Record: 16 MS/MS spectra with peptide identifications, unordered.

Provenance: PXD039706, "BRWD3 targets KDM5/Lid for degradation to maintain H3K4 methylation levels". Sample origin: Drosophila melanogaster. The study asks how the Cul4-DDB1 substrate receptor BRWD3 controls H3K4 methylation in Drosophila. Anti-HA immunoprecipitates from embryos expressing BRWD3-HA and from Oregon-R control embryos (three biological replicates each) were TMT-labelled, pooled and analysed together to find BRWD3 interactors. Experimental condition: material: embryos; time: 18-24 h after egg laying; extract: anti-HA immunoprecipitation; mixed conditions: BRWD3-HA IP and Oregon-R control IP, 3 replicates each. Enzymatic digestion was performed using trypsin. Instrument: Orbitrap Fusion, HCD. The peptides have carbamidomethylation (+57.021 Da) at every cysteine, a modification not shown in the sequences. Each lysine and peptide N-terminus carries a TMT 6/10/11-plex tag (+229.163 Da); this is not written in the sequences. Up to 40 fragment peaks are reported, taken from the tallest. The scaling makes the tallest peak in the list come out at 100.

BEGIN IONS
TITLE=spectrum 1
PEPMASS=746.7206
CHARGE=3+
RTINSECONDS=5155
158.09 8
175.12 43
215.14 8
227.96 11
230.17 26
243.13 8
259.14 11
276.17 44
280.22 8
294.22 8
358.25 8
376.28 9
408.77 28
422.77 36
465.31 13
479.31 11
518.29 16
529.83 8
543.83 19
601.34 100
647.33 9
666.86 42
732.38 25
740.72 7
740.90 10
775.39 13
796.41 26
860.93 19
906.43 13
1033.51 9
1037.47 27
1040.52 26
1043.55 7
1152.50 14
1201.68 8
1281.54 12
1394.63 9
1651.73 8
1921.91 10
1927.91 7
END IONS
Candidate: KQELEDMMQELETR
Confidence: 99%
Also possible: none
Annotated peaks:
* 158.09 = y1-NH3
* 175.12 = y1
* 215.14 = int(EL-CO)
* 230.17 = tag ion
* 243.13 = int(EL)
* 259.14 = y2-NH3
* 276.17 = y2
* 294.22 = b1²⁺
* 358.25 = b2²⁺
* 422.77 = b3²⁺
* 479.31 = b4²⁺
* 518.29 = y4
* 543.83 = b5²⁺
* 601.34 = b6²⁺
* 647.33 = y5
* 666.86 = b7²⁺
* 732.38 = b8²⁺
* 740.72 = precursor-H2O³⁺
* 775.39 = y6
* 796.41 = b9²⁺
* 860.93 = b10²⁺
* 906.43 = y7
* 1037.47 = y8
* 1152.50 = y9
* 1201.68 = b6
* 1281.54 = y10
* 1394.63 = y11
* 1651.73 = y13

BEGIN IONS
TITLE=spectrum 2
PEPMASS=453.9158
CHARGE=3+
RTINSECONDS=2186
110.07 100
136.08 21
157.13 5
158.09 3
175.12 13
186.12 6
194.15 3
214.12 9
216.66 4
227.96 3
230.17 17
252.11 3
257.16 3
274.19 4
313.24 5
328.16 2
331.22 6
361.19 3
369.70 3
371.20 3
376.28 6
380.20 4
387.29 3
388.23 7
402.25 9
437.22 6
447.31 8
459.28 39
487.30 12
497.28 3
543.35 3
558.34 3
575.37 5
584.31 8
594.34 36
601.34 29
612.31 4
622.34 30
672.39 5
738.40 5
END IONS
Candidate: TAGYHNVNVR
Confidence: 99%
Also possible: none
Annotated peaks:
* 110.07 = H immonium
* 136.08 = Y immonium
* 158.09 = y1-NH3
* 175.12 = y1
* 186.12 = int(NV-CO)
* 214.12 = int(NV)
* 230.17 = tag ion
* 252.11 = int(HN)
* 257.16 = y2-NH3
* 274.19 = y2
* 328.16 = int(NVN)
* 331.22 = b1
* 361.19 = y6-NH3²⁺
* 369.70 = y6²⁺
* 371.20 = y3-NH3
* 380.20 = b5²⁺
* 388.23 = y3
* 402.25 = b2
* 437.22 = b6²⁺
* 459.28 = b3
* 487.30 = y4
* 584.31 = y5-NH3
* 594.34 = a4
* 601.34 = y5
* 622.34 = b4
* 738.40 = y6

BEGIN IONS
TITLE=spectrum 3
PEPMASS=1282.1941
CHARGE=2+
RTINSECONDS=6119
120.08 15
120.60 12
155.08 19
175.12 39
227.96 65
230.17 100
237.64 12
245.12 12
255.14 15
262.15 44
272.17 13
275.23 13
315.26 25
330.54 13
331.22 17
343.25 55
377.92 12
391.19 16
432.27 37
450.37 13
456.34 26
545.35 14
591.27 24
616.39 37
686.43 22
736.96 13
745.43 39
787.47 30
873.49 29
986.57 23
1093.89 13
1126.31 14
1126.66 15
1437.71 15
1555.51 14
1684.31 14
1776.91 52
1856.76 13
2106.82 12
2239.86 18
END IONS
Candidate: LLTETPEILQQQYATFWPR
Confidence: 90%
Also possible: none
Annotated peaks:
* 120.08 = F immonium
* 175.12 = y1
* 230.17 = tag ion
* 255.14 = y2-NH3
* 272.17 = y2
* 315.26 = a1
* 343.25 = b1
* 456.34 = b2
* 686.43 = b4
* 787.47 = b5
* 1126.66 = b8
* 1776.91 = y14

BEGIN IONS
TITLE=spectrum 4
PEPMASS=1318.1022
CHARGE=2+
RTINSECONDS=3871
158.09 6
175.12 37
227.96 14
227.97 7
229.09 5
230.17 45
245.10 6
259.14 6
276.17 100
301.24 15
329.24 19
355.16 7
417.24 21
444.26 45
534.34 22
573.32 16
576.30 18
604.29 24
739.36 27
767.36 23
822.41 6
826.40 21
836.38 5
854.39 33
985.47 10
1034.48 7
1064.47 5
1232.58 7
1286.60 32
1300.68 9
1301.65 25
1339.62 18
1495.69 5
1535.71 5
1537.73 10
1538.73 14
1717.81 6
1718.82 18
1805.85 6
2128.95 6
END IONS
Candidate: VDCYSPM[Oxidation]PTPGAEYGQFVDTR
Confidence: 99%
Also possible: none
Annotated peaks:
* 158.09 = y1-NH3
* 175.12 = y1
* 230.17 = tag ion
* 245.10 = int(PM[Oxidation])
* 259.14 = y2-NH3
* 276.17 = y2
* 301.24 = a1
* 329.24 = b1
* 355.16 = int(PGAE)
* 444.26 = b2
* 576.30 = a3
* 604.29 = b3
* 739.36 = a4
* 767.36 = b4
* 822.41 = y7
* 826.40 = a5
* 836.38 = b5-H2O
* 854.39 = b5
* 985.47 = y8
* 1034.48 = b7-CH4SO
* 1232.58 = b9-CH4SO
* 1339.62 = y12
* 1537.73 = y14
* 1538.73 = y14 13C
* 1717.81 = y16-CH4SO

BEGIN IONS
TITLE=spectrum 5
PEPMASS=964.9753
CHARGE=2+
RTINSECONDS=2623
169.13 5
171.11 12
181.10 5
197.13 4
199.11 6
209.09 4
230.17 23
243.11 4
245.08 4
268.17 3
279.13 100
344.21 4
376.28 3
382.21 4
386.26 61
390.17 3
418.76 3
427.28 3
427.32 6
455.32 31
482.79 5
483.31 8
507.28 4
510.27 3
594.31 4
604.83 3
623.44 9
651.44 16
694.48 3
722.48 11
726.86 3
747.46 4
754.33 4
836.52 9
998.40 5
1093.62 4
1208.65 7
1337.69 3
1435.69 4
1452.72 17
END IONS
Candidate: NYSPCESDGTVNK
Confidence: 90%
Also possible: none
Annotated peaks:
* 230.17 = tag ion
* 344.21 = b1
* 376.28 = y1
* 507.28 = b2
* 594.31 = b3
* 747.46 = y5

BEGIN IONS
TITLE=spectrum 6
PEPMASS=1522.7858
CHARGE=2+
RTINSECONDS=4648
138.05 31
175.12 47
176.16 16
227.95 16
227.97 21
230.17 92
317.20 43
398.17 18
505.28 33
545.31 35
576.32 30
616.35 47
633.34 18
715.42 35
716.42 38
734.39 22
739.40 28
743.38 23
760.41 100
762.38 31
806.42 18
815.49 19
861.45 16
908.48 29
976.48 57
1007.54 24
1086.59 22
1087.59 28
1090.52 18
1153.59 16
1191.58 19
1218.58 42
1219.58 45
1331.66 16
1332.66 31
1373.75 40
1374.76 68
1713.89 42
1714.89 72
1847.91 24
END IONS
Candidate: SSTAGEVDNQLPGADGLTSAAIPGVFQGR
Confidence: 90%
Also possible: none
Annotated peaks:
* 175.12 = y1
* 230.17 = tag ion
* 317.20 = b1
* 398.17 = int(PGADG)
* 505.28 = b3
* 576.32 = b4
* 633.34 = b5
* 734.39 = a6
* 743.38 = y7-NH3
* 760.41 = y7
* 762.38 = b6
* 861.45 = b7
* 976.48 = b8
* 1090.52 = b9
* 1218.58 = b10
* 1219.58 = b10 13C
* 1331.66 = b11
* 1373.75 = y14
* 1713.89 = y18
* 1714.89 = y18 13C

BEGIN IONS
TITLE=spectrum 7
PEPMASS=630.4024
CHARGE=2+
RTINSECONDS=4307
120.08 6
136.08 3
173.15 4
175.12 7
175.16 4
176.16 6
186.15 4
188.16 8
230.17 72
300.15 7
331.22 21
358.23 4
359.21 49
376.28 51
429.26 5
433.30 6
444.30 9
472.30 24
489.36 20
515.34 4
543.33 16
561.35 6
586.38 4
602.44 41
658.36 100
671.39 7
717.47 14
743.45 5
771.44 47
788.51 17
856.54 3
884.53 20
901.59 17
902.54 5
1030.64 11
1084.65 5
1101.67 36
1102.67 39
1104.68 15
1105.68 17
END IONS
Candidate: ELADLIK
Confidence: 99%
Also possible: none
Annotated peaks:
* 230.17 = tag ion
* 300.15 = int(LAD)
* 331.22 = a1
* 359.21 = b1
* 376.28 = y1
* 444.30 = a2
* 472.30 = b2
* 489.36 = y2
* 515.34 = a3
* 543.33 = b3
* 602.44 = y3
* 658.36 = b4
* 717.47 = y4
* 743.45 = a5
* 771.44 = b5
* 788.51 = y5
* 856.54 = a6
* 884.53 = b6
* 901.59 = y6

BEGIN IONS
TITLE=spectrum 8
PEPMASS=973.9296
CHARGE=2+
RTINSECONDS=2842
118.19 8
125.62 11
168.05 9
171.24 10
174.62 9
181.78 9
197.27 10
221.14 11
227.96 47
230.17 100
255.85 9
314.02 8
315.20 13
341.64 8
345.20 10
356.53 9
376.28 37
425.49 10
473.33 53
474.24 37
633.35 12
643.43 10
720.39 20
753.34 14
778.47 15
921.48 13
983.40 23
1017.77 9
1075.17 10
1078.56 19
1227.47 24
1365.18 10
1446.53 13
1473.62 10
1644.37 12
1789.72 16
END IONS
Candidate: EDCFSDEDSCPK
Confidence: 99%
Also possible: none
Annotated peaks:
* 230.17 = tag ion
* 376.28 = y1
* 473.33 = y2
* 474.24 = b2
* 633.35 = y3
* 720.39 = y4
* 983.40 = b6
* 1227.47 = b8
* 1473.62 = y10

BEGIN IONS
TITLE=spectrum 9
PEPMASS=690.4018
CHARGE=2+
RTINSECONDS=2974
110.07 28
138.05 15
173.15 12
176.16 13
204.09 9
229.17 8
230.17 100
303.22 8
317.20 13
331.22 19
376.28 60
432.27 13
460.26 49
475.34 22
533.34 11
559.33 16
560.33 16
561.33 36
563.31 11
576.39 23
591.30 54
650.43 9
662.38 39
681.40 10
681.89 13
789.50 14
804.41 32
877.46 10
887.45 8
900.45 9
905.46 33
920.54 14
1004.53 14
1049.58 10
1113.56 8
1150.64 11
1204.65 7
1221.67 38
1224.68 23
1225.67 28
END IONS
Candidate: TEMVNTVK
Confidence: 99%
Also possible: none
Annotated peaks:
* 230.17 = tag ion
* 303.22 = a1
* 331.22 = b1
* 376.28 = y1
* 432.27 = a2
* 460.26 = b2
* 475.34 = y2
* 563.31 = a3
* 576.39 = y3
* 591.30 = b3
* 681.40 = precursor-H2O²⁺
* 681.89 = precursor-NH3²⁺
* 789.50 = y5
* 804.41 = b5
* 877.46 = a6
* 887.45 = b6-H2O
* 905.46 = b6
* 920.54 = y6
* 1004.53 = b7
* 1049.58 = y7

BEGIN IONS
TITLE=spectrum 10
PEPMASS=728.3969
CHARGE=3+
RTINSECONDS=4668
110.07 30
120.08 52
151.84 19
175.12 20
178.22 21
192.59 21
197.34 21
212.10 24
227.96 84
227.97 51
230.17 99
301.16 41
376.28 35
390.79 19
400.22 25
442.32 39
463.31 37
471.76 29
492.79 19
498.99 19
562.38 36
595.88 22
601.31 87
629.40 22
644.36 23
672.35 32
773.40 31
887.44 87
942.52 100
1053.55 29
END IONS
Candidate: QNEATNLLQPPNFLQAR
Confidence: 90%
Also possible: none
Annotated peaks:
* 120.08 = F immonium
* 175.12 = y1
* 230.17 = tag ion
* 471.76 = y8²⁺
* 601.31 = b3
* 644.36 = a4
* 672.35 = b4
* 773.40 = b5
* 887.44 = b6
* 942.52 = y8
* 1053.55 = y9-NH3

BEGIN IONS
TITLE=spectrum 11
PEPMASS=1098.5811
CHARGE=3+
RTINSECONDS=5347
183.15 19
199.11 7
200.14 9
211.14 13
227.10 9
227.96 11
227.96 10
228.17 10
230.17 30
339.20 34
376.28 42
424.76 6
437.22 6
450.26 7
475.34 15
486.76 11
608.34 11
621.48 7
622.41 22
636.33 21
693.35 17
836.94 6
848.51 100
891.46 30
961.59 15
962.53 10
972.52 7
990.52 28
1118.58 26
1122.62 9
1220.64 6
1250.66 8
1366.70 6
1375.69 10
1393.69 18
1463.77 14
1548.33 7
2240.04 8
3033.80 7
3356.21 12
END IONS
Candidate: YGWGPTVQTSSPLQVGGVECLPEFVK
Confidence: 99%
Also possible: none
Annotated peaks:
* 183.15 = int(PL-CO)
* 199.11 = int(PT)
* 211.14 = int(PL)
* 227.10 = int(PE)
* 230.17 = tag ion
* 339.20 = int(PLQ)
* 376.28 = y1
* 424.76 = y5²⁺
* 450.26 = b2
* 475.34 = y2
* 608.34 = a3
* 622.41 = y3
* 636.33 = b3
* 693.35 = b4
* 836.94 = y13-H2O²⁺
* 848.51 = y5
* 891.46 = b6
* 961.59 = y6
* 962.53 = a7
* 972.52 = b7-H2O
* 990.52 = b7
* 1118.58 = b8
* 1250.66 = y8
* 1375.69 = b11-H2O
* 1393.69 = b11
* 1463.77 = y11

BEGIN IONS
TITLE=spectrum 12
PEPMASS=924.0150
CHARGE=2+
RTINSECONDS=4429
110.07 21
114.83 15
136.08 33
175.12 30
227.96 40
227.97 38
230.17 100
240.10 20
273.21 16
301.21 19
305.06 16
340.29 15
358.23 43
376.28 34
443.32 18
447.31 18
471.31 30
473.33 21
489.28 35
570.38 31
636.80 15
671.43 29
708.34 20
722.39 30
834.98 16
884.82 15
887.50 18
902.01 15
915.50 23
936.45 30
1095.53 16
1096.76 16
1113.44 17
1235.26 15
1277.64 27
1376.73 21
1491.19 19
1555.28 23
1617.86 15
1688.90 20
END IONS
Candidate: QLVTPNLTFDISNR
Confidence: 90%
Also possible: none
Annotated peaks:
* 175.12 = y1
* 230.17 = tag ion
* 358.23 = b1
* 443.32 = a2
* 471.31 = b2
* 489.28 = y4
* 570.38 = b3
* 671.43 = b4
* 915.50 = precursor-NH3²⁺
* 1277.64 = y11
* 1376.73 = y12

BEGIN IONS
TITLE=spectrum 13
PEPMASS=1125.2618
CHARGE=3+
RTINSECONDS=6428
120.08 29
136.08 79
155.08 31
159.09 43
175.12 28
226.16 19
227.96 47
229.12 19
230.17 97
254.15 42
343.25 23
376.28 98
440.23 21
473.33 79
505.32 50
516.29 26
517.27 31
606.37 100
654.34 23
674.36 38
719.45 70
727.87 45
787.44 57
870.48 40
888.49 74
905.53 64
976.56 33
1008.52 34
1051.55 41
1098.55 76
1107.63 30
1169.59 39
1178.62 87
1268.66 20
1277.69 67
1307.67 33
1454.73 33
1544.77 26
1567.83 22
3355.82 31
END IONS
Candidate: FLSESTNLGVPGVWLFEVAPIENEQNVR
Confidence: 90%
Also possible: none
Annotated peaks:
* 120.08 = F immonium
* 159.09 = W immonium
* 175.12 = y1
* 230.17 = tag ion
* 254.15 = int(GVP)
* 440.23 = int(PGVW)
* 516.29 = y4
* 1008.52 = b7
* 1098.55 = y9
* 1169.59 = y10
* 1178.62 = b9
* 1268.66 = y11
* 1277.69 = b10
* 1544.77 = y13

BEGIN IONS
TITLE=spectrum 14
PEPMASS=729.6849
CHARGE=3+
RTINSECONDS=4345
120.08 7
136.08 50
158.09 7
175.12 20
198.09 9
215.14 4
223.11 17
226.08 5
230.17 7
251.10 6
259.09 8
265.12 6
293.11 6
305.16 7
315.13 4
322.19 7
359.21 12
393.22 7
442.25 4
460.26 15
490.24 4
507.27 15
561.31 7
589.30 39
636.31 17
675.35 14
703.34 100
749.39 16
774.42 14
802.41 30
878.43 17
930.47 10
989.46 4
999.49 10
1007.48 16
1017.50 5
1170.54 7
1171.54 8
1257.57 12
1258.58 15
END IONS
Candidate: ETENVQSYEEIENAFR
Confidence: 99%
Also possible: none
Annotated peaks:
* 120.08 = F immonium
* 136.08 = Y immonium
* 158.09 = y1-NH3
* 175.12 = y1
* 223.11 = int(SY-CO)
* 230.17 = tag ion
* 251.10 = int(SY)
* 259.09 = int(EE)
* 265.12 = int(YE-CO)
* 293.11 = int(YE)
* 305.16 = y2-NH3
* 315.13 = int(ENA)
* 322.19 = y2
* 359.21 = b1
* 393.22 = y3
* 442.25 = b2-H2O
* 460.26 = b2
* 490.24 = y4-NH3
* 507.27 = y4
* 561.31 = a3
* 589.30 = b3
* 636.31 = y5
* 675.35 = a4
* 703.34 = b4
* 749.39 = y6
* 774.42 = a5
* 802.41 = b5
* 878.43 = y7
* 930.47 = b6
* 989.46 = y8-H2O
* 999.49 = b7-H2O
* 1007.48 = y8
* 1017.50 = b7
* 1170.54 = y9
* 1171.54 = y9 13C
* 1257.57 = y10
* 1258.58 = y10 13C

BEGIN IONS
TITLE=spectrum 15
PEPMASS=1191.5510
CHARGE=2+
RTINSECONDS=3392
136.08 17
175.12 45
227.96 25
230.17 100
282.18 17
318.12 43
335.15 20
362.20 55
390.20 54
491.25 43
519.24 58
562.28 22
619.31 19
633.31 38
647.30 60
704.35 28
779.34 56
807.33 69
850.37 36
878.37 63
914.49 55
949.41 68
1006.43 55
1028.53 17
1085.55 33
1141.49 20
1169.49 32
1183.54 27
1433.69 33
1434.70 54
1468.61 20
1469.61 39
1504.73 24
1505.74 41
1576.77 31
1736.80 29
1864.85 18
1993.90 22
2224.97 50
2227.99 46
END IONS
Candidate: CEQCAAGYQGNPLAAGGICR
Confidence: 99%
Also possible: none
Annotated peaks:
* 136.08 = Y immonium
* 175.12 = y1
* 230.17 = tag ion
* 282.18 = int(PLA)
* 318.12 = y2-NH3
* 335.15 = y2
* 362.20 = a1
* 390.20 = b1
* 491.25 = a2
* 519.24 = b2
* 562.28 = y5
* 619.31 = a3
* 633.31 = y6
* 647.30 = b3
* 704.35 = y7
* 779.34 = a4
* 807.33 = b4
* 850.37 = a5
* 878.37 = b5
* 914.49 = y9
* 949.41 = b6
* 1006.43 = b7
* 1028.53 = y10
* 1085.55 = y11
* 1141.49 = a8
* 1169.49 = b8
* 1433.69 = y14
* 1434.70 = y14 13C
* 1468.61 = b11
* 1504.73 = y15
* 1505.74 = y15 13C

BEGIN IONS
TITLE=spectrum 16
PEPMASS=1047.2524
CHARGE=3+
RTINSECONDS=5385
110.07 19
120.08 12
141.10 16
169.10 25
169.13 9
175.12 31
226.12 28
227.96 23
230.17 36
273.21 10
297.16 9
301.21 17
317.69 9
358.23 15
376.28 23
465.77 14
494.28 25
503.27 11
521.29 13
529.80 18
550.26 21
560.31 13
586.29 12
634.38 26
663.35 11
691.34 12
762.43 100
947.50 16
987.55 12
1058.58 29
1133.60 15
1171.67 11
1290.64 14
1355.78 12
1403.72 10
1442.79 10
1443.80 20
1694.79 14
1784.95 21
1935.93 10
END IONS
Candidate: QYLQPAGALLAPASSPVLSVGQVLPYDR
Confidence: 99%
Also possible: none
Annotated peaks:
* 141.10 = int(PA-CO)
* 169.10 = int(PA)
* 175.12 = y1
* 226.12 = int(QP)
* 230.17 = tag ion
* 297.16 = int(QPA)
* 358.23 = b1
* 521.29 = b2
* 550.26 = y4
* 634.38 = b3
* 663.35 = y5
* 762.43 = b4
* 947.50 = y8
* 987.55 = b7
* 1058.58 = b8
* 1133.60 = y10
* 1171.67 = b9
* 1355.78 = b11
* 1442.79 = y13
* 1784.95 = y17